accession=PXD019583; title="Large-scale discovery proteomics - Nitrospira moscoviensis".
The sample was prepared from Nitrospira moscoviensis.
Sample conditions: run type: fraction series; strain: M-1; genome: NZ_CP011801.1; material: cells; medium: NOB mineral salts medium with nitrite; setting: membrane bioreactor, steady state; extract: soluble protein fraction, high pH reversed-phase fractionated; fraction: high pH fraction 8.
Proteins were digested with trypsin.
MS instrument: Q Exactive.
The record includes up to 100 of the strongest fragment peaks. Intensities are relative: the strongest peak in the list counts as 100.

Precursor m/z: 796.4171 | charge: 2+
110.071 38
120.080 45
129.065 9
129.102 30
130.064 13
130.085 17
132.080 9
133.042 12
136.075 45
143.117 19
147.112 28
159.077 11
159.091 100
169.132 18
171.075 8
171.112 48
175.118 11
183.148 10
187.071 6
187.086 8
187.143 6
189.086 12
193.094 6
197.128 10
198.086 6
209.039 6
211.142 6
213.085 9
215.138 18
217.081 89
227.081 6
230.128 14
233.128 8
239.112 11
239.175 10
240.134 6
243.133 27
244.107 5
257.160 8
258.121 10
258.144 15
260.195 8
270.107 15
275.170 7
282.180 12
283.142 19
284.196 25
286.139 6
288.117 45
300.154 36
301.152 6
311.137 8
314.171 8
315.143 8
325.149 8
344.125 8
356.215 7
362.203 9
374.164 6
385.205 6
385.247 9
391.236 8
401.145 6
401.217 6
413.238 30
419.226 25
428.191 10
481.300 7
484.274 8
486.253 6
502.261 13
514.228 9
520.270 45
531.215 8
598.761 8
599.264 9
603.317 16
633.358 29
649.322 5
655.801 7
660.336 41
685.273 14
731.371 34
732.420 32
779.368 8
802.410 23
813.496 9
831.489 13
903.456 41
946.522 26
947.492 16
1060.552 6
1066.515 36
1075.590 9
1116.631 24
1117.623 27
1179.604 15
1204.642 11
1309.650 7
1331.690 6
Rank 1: IGLELYTAAGPDMIK
P(correct): 0.99
PTMs: none; Calculated mass: 1590.8327 Da; Error: -8.2 ppm; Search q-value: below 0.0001; Species: Nitrospira moscoviensis; Precursor neutral mass: 1590.820 Da; Residues whose order the peaks leave open: I1-G2, P11-D12
Identified fragments: y1-H2O 129.10, y1-NH3 130.09, Imm-Y 136.08, a2 143.12, y1 147.11, b2 171.11, y2 260.20, internal-GPD 270.11, b3 284.20, internal-GLE 300.15, internal-PDM 344.13, internal-LEL 356.22, y3 391.24, internal-GPDM 401.15, b4 413.24, y5 603.32, y6 660.34, y7 731.37, y8 802.41, y9 903.46, y10 1066.52, y11 1179.60